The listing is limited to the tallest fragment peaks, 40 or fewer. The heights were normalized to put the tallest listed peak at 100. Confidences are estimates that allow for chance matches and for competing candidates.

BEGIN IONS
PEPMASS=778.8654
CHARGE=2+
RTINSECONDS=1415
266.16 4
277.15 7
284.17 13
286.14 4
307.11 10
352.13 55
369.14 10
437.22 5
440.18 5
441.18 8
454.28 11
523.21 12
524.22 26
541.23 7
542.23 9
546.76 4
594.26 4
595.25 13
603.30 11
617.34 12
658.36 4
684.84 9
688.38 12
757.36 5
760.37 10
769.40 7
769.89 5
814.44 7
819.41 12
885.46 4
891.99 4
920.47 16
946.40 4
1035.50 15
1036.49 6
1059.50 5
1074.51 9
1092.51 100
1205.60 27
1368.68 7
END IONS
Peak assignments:
  284.17 y2
  454.28 y4
  617.34 y5
  688.38 y6
  819.41 y7
  920.47 y8
  1035.50 y9
  1092.51 y10
  546.76 y10²⁺
  1205.60 y11
  603.30 y11²⁺
  1368.68 y12
  684.84 y12²⁺
  352.13 b3
  266.16 y2-H2O
  1074.51 y10-H2O
  277.15 int(YI)
  286.14 int(IGD)
Proposed peptide: GMYIGDTMAYGLHK
Assignment confidence: almost certain
Mods: none | Molecular formula: C69H105N17O20S2 | Calculated monoisotopic mass: 1555.7163 Da | Backbone bonds with an ion: 10 of 13 | Observed mass: 1555.716 Da | Peptide ends: one end was not made by the enzyme

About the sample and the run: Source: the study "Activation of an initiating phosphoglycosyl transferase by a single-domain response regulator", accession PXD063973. The sample comes from Myxococcus xanthus DK 1622. The sample: strain: DK1622 background; material: cells. Proteins were subjected to digestion with trypsin. For these measurements the instrument was Orbitrap Exploris 480 and fragmentation was done by HCD.